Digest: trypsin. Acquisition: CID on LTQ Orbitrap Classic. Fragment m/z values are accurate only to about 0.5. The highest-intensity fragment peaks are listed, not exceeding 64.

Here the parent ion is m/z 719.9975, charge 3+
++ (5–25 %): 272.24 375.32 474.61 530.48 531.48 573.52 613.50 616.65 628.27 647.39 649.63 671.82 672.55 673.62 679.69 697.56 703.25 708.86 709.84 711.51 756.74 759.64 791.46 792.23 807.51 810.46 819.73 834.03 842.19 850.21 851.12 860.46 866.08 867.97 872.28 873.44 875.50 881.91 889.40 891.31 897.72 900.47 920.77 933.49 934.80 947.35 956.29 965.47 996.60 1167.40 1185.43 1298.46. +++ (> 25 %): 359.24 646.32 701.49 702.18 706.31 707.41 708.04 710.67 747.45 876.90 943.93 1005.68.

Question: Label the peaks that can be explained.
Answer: y(2) (272.24), y(3) (359.24), y(5) (531.48), y(6) (646.32), y(7) (747.45), y(8) (860.46), y(15)^2 (819.73), y(16)^2 (876.90), y(17)^2 (933.49), b(8) (965.47), b(10) (1185.43), b(11) (1298.46), b(12)^2 (706.31), b(16)^2 (900.47), b(17)^2 (943.93), y(6)-H2O (628.27), b(8)-H2O (947.35), b(12)-H2O^2 (697.56), b(15)-H2O^2 (834.03), y(6) 13C (647.39)

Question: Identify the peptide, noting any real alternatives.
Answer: EYIDTDEVGYIITDGDSPR - 99%